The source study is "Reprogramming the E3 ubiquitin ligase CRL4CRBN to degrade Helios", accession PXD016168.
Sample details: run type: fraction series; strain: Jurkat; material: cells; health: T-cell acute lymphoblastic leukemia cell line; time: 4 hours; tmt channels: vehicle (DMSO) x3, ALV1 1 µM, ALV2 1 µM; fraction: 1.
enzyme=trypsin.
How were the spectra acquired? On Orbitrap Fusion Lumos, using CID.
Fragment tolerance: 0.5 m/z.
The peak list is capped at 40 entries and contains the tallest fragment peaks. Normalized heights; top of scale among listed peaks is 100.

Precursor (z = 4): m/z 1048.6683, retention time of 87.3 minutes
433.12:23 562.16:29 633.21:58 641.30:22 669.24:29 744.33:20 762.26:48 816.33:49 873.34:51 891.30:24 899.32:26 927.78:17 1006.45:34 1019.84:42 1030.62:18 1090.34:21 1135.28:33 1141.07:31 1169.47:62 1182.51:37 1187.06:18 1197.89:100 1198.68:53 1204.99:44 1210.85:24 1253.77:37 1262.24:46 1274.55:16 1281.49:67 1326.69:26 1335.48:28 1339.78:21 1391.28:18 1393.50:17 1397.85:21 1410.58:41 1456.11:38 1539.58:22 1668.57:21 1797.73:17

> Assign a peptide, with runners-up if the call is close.
[TMT6plex]-YFEM[Oxidation]GPPDVEEEEGGGQGEEEEEEEEDEEAEEER (0.99)

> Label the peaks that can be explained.
433.12: y3, 562.16: y4, 633.21: y5, 762.26: y6, 891.30: y7, 1006.45: y8, 1135.28: y9, 1393.50: y11, 1019.84: y16++, 1141.07: y19++, 1169.47: y20++, 1197.89: y21++, 1456.11: y25++, 669.24: b3, 816.33: b4, 873.34: b5, 1182.51: b8, 1281.49: b9, 1410.58: b10, 1539.58: b11, 1668.57: b12, 1797.73: b13, 899.32: b13++, 1335.48: b22++, 744.33: y6-H2O, 641.30: a3, 1262.24: y22++ or b21-H2O++, 1326.69: b22-H2O++ or y23++, 1391.28: b23-H2O++ or y24++

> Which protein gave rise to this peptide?
Nischarin (NISCH, Q9Y2I1), residues 654 to 687.

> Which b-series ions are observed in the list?
b3, b4, b5, b8, b9, b10, b11, b12, b13 and b22.

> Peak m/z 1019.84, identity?
m/z 1019.84 is due to y16++, that is, the last 16 residues (EEEEEEEEDEEAEEER), charge 2+.

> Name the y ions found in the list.
y3, y4, y5, y6, y7, y8, y9, y11, y16, y19, y20, y21 and y25.